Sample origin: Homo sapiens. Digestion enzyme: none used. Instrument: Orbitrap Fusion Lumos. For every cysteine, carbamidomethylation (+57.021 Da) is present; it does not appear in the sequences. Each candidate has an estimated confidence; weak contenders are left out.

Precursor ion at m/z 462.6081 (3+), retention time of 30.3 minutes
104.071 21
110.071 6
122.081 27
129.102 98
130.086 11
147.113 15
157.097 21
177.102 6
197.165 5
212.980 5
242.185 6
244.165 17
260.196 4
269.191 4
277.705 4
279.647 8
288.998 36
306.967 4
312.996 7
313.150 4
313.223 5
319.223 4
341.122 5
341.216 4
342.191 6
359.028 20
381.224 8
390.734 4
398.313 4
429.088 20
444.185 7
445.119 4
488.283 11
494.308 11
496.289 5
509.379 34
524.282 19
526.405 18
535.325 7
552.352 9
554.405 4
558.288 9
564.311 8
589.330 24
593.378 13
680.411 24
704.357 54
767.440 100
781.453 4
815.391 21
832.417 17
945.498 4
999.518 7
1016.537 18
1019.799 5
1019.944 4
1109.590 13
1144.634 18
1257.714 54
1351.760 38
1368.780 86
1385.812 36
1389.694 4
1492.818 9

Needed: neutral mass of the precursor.
1384.802 Da, obtained as 3 × (m/z − 1.00728).

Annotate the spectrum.
y1 +K 147.113, y2 +L 260.196, y4 +NN 488.283, y5 +T 589.330, y6 +D 704.357, y7 +Q 832.417, y8 +I 945.498, y9 +A 1016.537, y10 +K 1144.634, y11 +L 1257.714, b2 +KL 242.185, b5 +KAI 554.405, b5^2 277.705, y1-H2O 129.102, y1-NH3 130.086, y7-NH3 815.391, y9-NH3 999.518, y10-NH3^2 564.311, b5-NH3^2 269.191, b7-NH3^2 390.734, b10-NH3 1109.590, a5 526.405, p 1385.812, int. LKA 313.223

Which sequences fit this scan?
  KLKAIQDTNNLK (confidence 99%)
Likely interfering peptide: GVSSVIHPK (2+, m/z 462.27): b2 157.097, y2 244.165, y3 381.224, y4 494.308, y5 593.378, y6 680.411, y7 767.440